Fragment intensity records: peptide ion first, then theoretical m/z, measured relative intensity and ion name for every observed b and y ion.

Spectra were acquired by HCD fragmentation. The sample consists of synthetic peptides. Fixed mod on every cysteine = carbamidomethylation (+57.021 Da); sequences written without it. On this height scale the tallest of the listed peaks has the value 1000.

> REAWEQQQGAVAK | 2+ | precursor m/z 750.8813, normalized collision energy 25
BEGIN PEAKS
147.113[571] = y1
218.150[1000] = y2
317.218[400] = y3
445.277[138] = y5
528.747[89] = b8++
557.257[412] = b9++
573.336[134] = y6
592.776[925] = b10++
642.310[427] = b11++
672.310[439] = b5
677.829[253] = b12++
928.427[109] = b7
958.495[92] = y9
1056.486[292] = b8
1184.544[625] = b10
1283.613[944] = b11
1354.650[556] = b12
END PEAKS

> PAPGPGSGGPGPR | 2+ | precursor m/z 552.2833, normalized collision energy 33
BEGIN PEAKS
169.097[106] = b2
175.119[40] = y1
266.150[14] = b3
323.171[24] = b4
391.201[306] = y9++
419.712[87] = y10++
426.246[10] = y4
468.238[1000] = y11++
483.267[9] = y5
503.757[100] = y12++
540.289[37] = y6
627.321[44] = y7
684.342[41] = y8
781.395[115] = y9
838.417[120] = y10
935.469[140] = y11
1006.506[20] = y12
END PEAKS

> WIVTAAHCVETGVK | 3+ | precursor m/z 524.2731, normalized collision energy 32
BEGIN PEAKS
147.113[349] = y1
246.181[42] = y2
300.171[166] = b2
303.203[52] = y3
404.250[153] = y4
465.229[374] = y8++
500.748[218] = y9++
533.293[106] = y5
536.266[241] = y10++
586.790[731] = y11++
632.361[141] = y6
636.324[1000] = y12++
692.866[319] = y13++
792.392[385] = y7
929.451[361] = y8
1000.488[153] = y9
1071.525[184] = y10
1172.573[131] = y11
END PEAKS

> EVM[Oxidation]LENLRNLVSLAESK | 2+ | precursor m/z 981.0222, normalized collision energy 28
BEGIN PEAKS
147.113[172] = y1
229.118[44] = b2
234.145[1000] = y2
363.187[375] = y3
376.154[121] = b3
434.225[644] = y4
547.309[217] = y5
614.821[158] = b10++
618.280[111] = b5
634.341[745] = y6
664.356[106] = b11++
672.386[107] = y12++
707.872[98] = b12++
733.409[166] = y7
799.932[63] = b14++
845.407[49] = b7
864.453[45] = b15++
866.967[183] = y15++
916.501[203] = y16++
1115.551[48] = b9
1116.637[115] = y10
1228.635[139] = b10
1327.704[524] = b11
1343.764[111] = y12
1414.736[154] = b12
1472.807[49] = y13
1527.820[194] = b13
1598.857[174] = b14
1727.900[169] = b15
1814.932[46] = b16
END PEAKS

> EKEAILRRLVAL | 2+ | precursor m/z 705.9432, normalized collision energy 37
BEGIN PEAKS
132.102[491] = y1
203.139[305] = y2
258.145[288] = b2
387.187[316] = b3
498.801[323] = b8++
512.853[884] = y9++
555.343[239] = b9++
604.877[260] = b10++
640.396[576] = b11++
641.422[1000] = y11++
END PEAKS

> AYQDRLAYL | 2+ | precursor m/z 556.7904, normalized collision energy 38
BEGIN PEAKS
132.102[342] = y1
235.108[154] = b2
295.165[291] = y2
634.294[409] = b5
635.388[161] = y5
747.378[468] = b6
750.414[345] = y6
818.416[692] = b7
878.473[1000] = y7
981.479[165] = b8
1041.536[65] = y8
END PEAKS

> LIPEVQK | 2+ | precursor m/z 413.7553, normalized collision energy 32
BEGIN PEAKS
147.113[994] = y1
227.175[292] = b2
275.171[851] = y2
300.671[567] = y5++
324.228[642] = b3
374.240[201] = y3
503.282[779] = y4
600.335[1000] = y5
END PEAKS

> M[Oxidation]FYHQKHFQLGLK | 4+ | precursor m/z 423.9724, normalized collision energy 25
BEGIN PEAKS
147.113[763] = y1
159.113[50] = y3++
215.655[56] = y4++
260.197[182] = y2
295.111[49] = b2
298.120[34] = b4++
317.218[746] = y3
330.153[67] = b7+++
353.218[426] = y6++
366.885[93] = y9+++
379.176[33] = b8+++
412.572[233] = y10+++
421.748[257] = y7++
426.197[76] = b6++
430.302[884] = y4
458.174[40] = b3
466.926[888] = y11+++
485.795[176] = y8++
494.727[32] = b7++
515.949[1000] = y12+++
549.825[336] = y9++
558.361[201] = y5
595.233[24] = b4
618.354[166] = y10++
632.290[61] = b9++
699.886[30] = y11++
705.429[141] = y6
717.343[130] = b11++
842.488[64] = y7
851.387[30] = b6
END PEAKS

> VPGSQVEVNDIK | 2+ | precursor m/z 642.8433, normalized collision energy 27
BEGIN PEAKS
147.113[73] = y1
197.128[43] = b2
254.150[14] = b3
260.197[196] = y2
341.182[18] = b4
375.224[11] = y3
469.241[48] = b5
472.756[3] = y8++
489.267[26] = y4
516.272[3] = y9++
544.783[4] = y10++
568.309[25] = b6
588.335[30] = y5
593.309[1000] = y11++
697.352[34] = b7
717.378[61] = y6
796.420[20] = b8
816.446[54] = y7
910.463[7] = b9
944.505[25] = y8
1025.490[119] = b10
1031.537[23] = y9
1088.558[101] = y10
1138.574[20] = b11
1185.611[24] = y11
END PEAKS

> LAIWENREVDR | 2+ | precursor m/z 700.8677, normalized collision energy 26
BEGIN PEAKS
175.119[1000] = y1
185.128[98] = b2
290.146[35] = y2
298.213[48] = b3
389.214[142] = y3
394.704[155] = y6++
552.265[29] = y8++
608.807[98] = y9++
788.401[30] = y6
1012.521[94] = b8
1111.589[31] = b9
1226.616[792] = b10
END PEAKS